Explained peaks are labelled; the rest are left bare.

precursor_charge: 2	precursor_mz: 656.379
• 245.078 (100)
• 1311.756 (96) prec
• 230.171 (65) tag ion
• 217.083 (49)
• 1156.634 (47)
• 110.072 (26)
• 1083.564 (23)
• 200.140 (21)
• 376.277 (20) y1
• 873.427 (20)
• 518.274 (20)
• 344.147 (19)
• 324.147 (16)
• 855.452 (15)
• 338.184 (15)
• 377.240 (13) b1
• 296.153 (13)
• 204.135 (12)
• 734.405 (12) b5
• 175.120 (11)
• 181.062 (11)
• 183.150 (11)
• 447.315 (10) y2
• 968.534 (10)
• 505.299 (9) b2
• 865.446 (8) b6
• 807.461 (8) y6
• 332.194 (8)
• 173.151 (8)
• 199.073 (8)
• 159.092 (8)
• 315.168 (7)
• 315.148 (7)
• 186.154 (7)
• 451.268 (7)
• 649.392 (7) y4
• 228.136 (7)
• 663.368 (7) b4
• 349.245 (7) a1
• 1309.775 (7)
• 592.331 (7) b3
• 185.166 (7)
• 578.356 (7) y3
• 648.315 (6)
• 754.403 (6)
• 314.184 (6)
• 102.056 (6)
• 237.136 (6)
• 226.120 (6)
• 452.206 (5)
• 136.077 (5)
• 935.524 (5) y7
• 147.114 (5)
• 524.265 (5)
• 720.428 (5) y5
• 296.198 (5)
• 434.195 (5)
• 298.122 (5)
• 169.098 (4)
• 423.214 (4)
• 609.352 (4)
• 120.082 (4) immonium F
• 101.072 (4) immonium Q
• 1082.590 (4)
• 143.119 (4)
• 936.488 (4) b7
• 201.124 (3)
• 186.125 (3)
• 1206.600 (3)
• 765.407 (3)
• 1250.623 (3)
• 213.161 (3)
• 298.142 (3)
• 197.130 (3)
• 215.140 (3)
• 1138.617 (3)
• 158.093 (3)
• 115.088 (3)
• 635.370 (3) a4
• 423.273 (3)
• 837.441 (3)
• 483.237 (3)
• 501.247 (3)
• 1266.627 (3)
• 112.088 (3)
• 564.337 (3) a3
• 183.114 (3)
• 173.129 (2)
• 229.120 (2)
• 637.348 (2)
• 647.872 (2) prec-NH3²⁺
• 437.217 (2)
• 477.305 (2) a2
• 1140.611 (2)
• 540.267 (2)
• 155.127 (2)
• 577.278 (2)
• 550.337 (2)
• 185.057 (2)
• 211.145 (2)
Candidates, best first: {"[+229.1629]-FQSAAMAK[+229.1629]": "90%"}
Modified residues: a TMT 6/10/11-plex tag on the N-terminus and a TMT 6/10/11-plex tag on K8
Explained intensity: 31%
Cleavages seen: 7 of 7
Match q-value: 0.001
Observed mass: 1310.743 Da
Residues the ladder does not order: none

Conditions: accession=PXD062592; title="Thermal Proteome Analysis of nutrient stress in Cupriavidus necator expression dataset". The sample originates from Cupriavidus necator H16. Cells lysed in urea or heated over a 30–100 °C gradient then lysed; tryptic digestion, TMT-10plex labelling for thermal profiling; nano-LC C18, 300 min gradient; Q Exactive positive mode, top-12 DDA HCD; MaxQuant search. Experimental condition: strain: H16; material: cells. Digestion was done with trypsin. What were the spectra measured on? Q Exactive. Peaks come from MaxQuant's processed lists, in which most multiply charged fragments are given as 1+.